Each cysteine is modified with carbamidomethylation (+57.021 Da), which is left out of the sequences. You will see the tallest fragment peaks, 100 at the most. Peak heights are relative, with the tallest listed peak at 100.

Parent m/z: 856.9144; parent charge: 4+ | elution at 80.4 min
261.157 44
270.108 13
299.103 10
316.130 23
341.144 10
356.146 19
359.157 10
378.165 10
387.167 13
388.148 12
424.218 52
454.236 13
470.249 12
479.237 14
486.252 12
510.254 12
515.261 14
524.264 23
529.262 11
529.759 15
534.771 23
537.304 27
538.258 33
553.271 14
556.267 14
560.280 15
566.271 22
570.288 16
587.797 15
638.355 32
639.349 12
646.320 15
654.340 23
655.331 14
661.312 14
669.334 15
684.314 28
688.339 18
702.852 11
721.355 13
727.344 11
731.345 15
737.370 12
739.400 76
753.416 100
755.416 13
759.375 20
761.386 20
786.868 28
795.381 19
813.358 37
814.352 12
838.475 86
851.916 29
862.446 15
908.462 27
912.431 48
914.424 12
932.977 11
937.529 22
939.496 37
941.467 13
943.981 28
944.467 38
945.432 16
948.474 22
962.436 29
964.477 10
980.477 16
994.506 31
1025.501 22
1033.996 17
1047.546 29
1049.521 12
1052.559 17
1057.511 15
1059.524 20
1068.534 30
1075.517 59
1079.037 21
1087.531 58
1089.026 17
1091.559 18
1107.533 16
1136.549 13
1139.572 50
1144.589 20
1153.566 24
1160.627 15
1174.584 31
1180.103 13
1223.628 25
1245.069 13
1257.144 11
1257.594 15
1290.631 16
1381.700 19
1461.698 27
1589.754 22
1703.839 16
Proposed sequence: GQGVHSPPDSLVYDLEDSFGTGNDVVTTLYNK (99%)
Mods: none | Calculated monoisotopic mass: 3423.6107 Da | Bonds covered: 16 of 31 | Measured neutral mass: 3423.628 Da
Interpreted peaks:
y2: 261.16
int(VYD): 378.17
int(TGND): 388.15
y3: 424.22
b5: 479.24
int(PPDSL): 510.25
b11-H2O^2: 529.26
b11-NH3^2: 529.76
y4: 537.30
b11^2: 538.26
b6: 566.27
b12^2: 587.80
y5: 638.36
y12-NH3^2: 654.34
b13^2: 669.33
y6: 739.40
y7: 838.48
y8: 937.53
b10: 962.44
y9: 1052.56
b11-H2O: 1057.51
b11: 1075.52
b12: 1174.58
y11: 1223.63
y13: 1381.70

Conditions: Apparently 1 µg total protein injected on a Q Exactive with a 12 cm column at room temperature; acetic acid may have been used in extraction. Peptides were generated by digestion with trypsin. MS2 fragmentation method: HCD.